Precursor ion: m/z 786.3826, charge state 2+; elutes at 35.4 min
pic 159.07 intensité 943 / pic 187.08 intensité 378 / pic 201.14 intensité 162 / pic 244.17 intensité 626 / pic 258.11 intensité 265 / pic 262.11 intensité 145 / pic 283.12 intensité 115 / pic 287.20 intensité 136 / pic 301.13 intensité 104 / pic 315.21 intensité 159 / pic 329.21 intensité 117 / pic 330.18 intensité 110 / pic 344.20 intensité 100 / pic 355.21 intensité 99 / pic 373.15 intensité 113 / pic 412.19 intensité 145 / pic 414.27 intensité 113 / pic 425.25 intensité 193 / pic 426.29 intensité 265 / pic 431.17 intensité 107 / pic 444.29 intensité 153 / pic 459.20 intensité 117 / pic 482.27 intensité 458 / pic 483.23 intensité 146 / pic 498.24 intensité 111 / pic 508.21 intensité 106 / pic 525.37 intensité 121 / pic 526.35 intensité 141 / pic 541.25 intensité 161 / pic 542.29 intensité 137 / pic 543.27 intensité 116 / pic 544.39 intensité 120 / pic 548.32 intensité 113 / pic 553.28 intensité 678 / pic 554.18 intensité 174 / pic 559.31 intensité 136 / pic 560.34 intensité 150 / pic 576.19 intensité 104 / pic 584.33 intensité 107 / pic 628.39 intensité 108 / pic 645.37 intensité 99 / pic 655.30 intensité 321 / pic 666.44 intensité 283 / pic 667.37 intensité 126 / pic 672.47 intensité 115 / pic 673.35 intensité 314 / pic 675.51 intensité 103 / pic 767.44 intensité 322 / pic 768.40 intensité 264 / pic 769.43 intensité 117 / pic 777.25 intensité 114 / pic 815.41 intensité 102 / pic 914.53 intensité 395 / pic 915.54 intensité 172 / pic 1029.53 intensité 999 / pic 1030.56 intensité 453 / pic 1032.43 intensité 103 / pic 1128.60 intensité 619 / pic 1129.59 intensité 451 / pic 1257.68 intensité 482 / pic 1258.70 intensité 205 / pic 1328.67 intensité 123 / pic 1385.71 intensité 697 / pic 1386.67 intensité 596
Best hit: SVGAEVDFTIAGYDK
ID confidence: 0.99
Ion assignments: y(2) 262.11, y(3) 425.25, y(4) 482.27, y(5) 553.28, y(6) 666.44, y(7) 767.44, y(8) 914.53, y(9) 1029.53, y(10) 1128.60, y(11) 1257.68, y(12) 1328.67, y(13) 1385.71, b(2) 187.08, b(3) 244.17, b(4) 315.21, b(5) 444.29, b(6) 543.27, b(5)-H2O 426.29, b(6)-H2O 525.37, a(2) 159.07, a(4) 287.20, y(4) iso1 483.23, y(5) iso1 554.18, y(6) iso1 667.37, y(8) iso1 915.54, y(9) iso1 1030.56, y(10) iso1 1129.59, y(11) iso1 1258.70, y(13) iso1 1386.67

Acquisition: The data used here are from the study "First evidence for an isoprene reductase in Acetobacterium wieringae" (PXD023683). Recorded for this sample: organism: enrichment culture (Acetobacterium wieringae and Comamonas sp.); material: cells; medium: H2/bicarbonate minimal medium; treatment: isoprene; time: 10 days. The proteins had been digested by trypsin. Mass spectrometer Orbitrap Fusion Lumos, fragmentation HCD. Expect fragment mass errors of up to 0.5 m/z.